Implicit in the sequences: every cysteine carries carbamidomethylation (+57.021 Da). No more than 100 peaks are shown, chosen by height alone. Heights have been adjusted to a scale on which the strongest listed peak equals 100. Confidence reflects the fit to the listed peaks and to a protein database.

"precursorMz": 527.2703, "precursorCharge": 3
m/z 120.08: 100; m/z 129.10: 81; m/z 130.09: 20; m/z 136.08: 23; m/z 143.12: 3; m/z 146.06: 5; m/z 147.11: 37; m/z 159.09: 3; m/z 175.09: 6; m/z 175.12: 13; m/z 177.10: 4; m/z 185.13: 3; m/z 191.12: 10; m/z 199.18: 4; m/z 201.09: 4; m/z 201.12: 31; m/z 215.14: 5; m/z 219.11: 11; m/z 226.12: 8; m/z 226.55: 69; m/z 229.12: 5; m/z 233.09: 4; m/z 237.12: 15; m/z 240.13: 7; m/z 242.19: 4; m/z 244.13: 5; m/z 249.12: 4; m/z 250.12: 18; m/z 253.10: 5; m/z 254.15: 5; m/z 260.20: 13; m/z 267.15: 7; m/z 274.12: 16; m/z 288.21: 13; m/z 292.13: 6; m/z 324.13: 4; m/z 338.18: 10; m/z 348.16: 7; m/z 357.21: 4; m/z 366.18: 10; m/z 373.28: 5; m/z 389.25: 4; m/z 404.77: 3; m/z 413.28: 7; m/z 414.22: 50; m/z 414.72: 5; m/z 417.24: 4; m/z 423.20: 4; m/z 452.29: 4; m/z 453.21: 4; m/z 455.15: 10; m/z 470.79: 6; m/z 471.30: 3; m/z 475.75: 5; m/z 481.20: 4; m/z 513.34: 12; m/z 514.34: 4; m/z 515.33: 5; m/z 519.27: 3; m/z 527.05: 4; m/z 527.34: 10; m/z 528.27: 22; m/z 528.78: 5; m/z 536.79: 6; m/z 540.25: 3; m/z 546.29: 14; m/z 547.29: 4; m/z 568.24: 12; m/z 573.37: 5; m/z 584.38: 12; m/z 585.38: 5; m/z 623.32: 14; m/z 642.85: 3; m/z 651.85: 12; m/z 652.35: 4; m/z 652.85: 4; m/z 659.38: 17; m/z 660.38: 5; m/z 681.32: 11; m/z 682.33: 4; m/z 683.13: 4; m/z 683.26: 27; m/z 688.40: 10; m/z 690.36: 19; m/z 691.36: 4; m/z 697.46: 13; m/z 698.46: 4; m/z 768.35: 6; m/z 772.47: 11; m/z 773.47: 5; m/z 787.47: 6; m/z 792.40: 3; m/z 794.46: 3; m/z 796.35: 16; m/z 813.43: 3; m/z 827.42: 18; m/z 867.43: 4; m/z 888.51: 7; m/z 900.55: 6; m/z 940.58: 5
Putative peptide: NYGSEEKLIEELR (fairly confident)
Mods: none | Elemental formula: C68H110N18O25 | Explained intensity: 14% | Backbone bonds with an ion: 8 of 12 | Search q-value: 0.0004 | Protein match: Trigger factor (Ferpe_1386, H9UD67) | Neutral mass: 1578.789 Da | Peptide ends: one end was not made by the enzyme | Residues whose order the peaks leave open: N1-Y2, G3-E6
Fragment matches: 136.08 = imm(Y); 175.12 = y1; 250.12 = a2; 288.21 = y2; 417.24 = y3; 546.29 = y4; 642.85 = y11-H2O^2+; 651.85 = y11^2+; 652.35 = y11^2+ 13C; 652.85 = y11^2+ 13C2; 659.38 = y5; 660.38 = y5 13C; 772.47 = y6; 773.47 = y6 13C; 900.55 = y7

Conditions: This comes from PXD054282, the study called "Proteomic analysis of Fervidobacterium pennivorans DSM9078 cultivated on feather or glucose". Sample origin: Fervidobacterium pennivorans DSM 9078. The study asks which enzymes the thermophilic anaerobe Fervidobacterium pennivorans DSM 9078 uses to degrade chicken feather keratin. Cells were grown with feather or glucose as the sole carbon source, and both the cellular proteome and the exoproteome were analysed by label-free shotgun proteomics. Digest: trypsin. The mass spectrometer was Orbitrap Exploris 480.